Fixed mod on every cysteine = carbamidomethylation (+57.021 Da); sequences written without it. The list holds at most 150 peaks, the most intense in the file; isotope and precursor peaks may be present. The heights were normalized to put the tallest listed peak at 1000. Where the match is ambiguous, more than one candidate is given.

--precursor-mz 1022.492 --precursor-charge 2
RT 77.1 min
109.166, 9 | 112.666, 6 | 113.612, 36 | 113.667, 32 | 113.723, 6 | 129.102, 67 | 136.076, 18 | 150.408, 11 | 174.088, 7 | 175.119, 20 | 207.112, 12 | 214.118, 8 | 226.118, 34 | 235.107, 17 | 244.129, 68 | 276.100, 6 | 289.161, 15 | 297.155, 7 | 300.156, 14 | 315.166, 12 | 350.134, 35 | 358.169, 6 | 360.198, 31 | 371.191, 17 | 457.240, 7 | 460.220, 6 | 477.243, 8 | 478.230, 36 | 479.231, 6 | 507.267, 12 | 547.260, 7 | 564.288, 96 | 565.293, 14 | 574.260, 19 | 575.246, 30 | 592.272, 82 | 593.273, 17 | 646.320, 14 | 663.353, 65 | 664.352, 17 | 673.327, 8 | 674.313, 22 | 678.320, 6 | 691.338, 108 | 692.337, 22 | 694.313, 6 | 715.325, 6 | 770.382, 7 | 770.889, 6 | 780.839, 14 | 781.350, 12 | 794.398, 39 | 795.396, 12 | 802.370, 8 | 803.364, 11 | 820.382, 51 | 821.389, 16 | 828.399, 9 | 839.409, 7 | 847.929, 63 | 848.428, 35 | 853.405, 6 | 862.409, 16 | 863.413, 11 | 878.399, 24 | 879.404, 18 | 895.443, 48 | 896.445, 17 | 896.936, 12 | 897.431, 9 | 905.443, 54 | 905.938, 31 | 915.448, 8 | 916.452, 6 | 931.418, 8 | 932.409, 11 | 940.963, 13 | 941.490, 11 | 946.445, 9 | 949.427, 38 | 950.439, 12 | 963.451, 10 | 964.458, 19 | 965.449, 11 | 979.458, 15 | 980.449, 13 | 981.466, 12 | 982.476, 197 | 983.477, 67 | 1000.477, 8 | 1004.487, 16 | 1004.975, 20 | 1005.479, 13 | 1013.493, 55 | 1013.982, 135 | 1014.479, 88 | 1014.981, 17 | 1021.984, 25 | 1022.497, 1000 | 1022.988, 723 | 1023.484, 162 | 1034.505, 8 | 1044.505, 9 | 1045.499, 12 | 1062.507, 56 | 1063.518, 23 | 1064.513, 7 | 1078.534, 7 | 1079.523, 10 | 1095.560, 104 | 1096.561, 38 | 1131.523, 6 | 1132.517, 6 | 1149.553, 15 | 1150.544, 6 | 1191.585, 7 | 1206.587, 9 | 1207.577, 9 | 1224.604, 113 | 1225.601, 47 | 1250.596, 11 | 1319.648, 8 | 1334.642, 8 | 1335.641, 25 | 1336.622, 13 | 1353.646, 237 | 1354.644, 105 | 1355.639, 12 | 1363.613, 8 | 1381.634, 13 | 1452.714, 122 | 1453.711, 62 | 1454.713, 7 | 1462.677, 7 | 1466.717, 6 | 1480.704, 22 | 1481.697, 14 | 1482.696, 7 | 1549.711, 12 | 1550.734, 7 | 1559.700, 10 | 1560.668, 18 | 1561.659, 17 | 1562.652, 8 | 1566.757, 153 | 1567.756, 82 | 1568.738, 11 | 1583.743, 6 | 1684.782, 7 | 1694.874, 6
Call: YADKNVEEISTMVGFANR, probability 99%
Mods: none
Monoisotopic mass: 2042.9731 Da
Cleavages seen: 17 of 17
Residues the ladder does not order: none
Marked peaks:
m/z 136.076: immonium Y
m/z 175.119: y1
m/z 207.112: a2
m/z 214.118: internal NV
m/z 235.107: b2
m/z 244.129: internal DK
m/z 289.161: y2
m/z 315.166: internal ADK
m/z 350.134: b3
m/z 358.169: internal DKN
m/z 360.198: y3
m/z 457.240: internal DKNV
m/z 460.220: b4-H2O
m/z 478.230: b4
m/z 479.231: b4 M+1
m/z 507.267: y4
m/z 547.260: y5-NH3
m/z 564.288: y5
m/z 565.293: y5 M+1
m/z 574.260: b5-H2O
m/z 575.246: b5-NH3
m/z 592.272: b5
m/z 593.273: b5 M+1
m/z 663.353: y6
m/z 664.352: y6 M+1
m/z 673.327: b6-H2O
m/z 674.313: b6-NH3
m/z 691.338: b6
m/z 692.337: b6 M+1
m/z 794.398: y7
m/z 795.396: y7 M+1
m/z 802.370: b7-H2O
m/z 803.364: b7-NH3
m/z 820.382: b7
m/z 821.389: b7 M+1
m/z 839.409: y15-NH3(2+)
m/z 847.929: y15(2+)
m/z 848.428: y15(2+) M+1
m/z 895.443: y8
m/z 896.445: y8 M+1
m/z 896.936: y16-NH3(2+)
m/z 897.431: y16-NH3(2+) M+1
m/z 905.443: y16(2+)
m/z 905.938: y16(2+) M+1
m/z 931.418: b8-H2O
m/z 940.963: y17(2+)
m/z 949.427: b8
m/z 950.439: b8 M+1
m/z 964.458: y9-H2O
m/z 965.449: y9-NH3
m/z 982.476: y9
m/z 983.477: y9 M+1
m/z 1013.493: p-H2O(2+)
m/z 1013.982: p-NH3(2+)
m/z 1014.479: p-NH3(2+) M+1
m/z 1014.981: p-NH3(2+) M+2
m/z 1022.497: p(2+)
m/z 1044.505: b9-H2O
m/z 1045.499: b9-H2O M+1
m/z 1062.507: b9
m/z 1063.518: b9 M+1
m/z 1064.513: b9 M+2
m/z 1078.534: y10-NH3
m/z 1095.560: y10
m/z 1096.561: y10 M+1
m/z 1131.523: b10-H2O
m/z 1132.517: b10-H2O M+1
m/z 1206.587: y11-H2O
m/z 1207.577: y11-NH3
m/z 1224.604: y11
m/z 1225.601: y11 M+1
m/z 1250.596: b11
m/z 1335.641: y12-H2O
m/z 1336.622: y12-NH3
m/z 1353.646: y12
m/z 1354.644: y12 M+1
m/z 1355.639: y12 M+2
m/z 1363.613: b12-H2O
m/z 1381.634: b12
m/z 1452.714: y13
m/z 1453.711: y13 M+1
m/z 1454.713: y13 M+2
m/z 1462.677: b13-H2O
m/z 1480.704: b13
m/z 1481.697: b13 M+1
m/z 1482.696: b13 M+2
m/z 1566.757: y14
m/z 1567.756: y14 M+1
m/z 1684.782: b15
Probable co-eluting peptide: SIM[Oxidation]QTFGAQVTPSPSMSTR, charge 2, m/z 1021.49; its peaks: y6 678.320, b7 781.350, y8 862.409, y9 963.451, b9 980.449, b10 1079.523

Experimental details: The proteins were cleaved with trypsin. Setup: Orbitrap Exploris 480, HCD.